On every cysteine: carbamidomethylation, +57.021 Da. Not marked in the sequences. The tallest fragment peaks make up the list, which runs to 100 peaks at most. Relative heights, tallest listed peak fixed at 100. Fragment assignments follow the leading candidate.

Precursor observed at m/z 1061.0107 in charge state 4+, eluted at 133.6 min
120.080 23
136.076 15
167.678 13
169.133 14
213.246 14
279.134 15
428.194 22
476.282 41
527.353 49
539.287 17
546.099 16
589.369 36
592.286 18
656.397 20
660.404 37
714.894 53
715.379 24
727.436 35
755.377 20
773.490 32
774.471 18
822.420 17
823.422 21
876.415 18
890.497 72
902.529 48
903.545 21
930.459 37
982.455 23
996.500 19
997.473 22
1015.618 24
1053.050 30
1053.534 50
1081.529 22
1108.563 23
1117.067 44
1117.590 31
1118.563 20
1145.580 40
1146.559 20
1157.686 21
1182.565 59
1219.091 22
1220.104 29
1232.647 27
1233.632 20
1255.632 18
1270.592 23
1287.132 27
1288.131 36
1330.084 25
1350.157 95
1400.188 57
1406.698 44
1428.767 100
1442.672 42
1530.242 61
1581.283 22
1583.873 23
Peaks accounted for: 476.282 (y(4)); 589.369 (y(5) +L); 660.404 (y(6) +A); 773.490 (y(7) +L); 902.529 (y(8) +E); 1015.618 (y(9) +L); 1157.686 (y(11) +AA); 1583.873 (y(15)); 1287.132 (y(23)²⁺); 1400.188 (y(25)²⁺ +PE); 1530.242 (y(27)²⁺ +PY); 428.194 (b(4)); 822.420 (b(8)); 982.455 (b(9) +C); 1081.529 (b(10) +V); 1182.565 (b(11) +T); 1442.672 (b(13) +PY); 136.076 (Imm-Y)
Sequences that fit:
1. MPQAPPSLCVTPYPEPSECSWKDPEAEAALELALSITR (confidence 0.90)
PTMs: only the fixed ones; Precursor mass error: -0.7 ppm; Explained intensity: 32%; Bonds covered: 15 of 37; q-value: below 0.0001; Protein's organism: Homo sapiens; Observed mass: 4240.014 Da; Order not shown by the fragments: M1-A4, P5-L8, P12-Y13, P14-E15, P16-D23, P24-E27, S35-R38

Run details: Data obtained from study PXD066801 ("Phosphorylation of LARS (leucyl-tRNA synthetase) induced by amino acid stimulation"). Sample origin: Homo sapiens. The sample: strain: HEK293T; material: cells; genotype: overexpression of FLAG-tagged LARS; extract: anti-FLAG affinity purification, in-gel digest of LARS band. Peptides were generated by digestion with trypsin. Instrument for these spectra: Orbitrap Eclipse.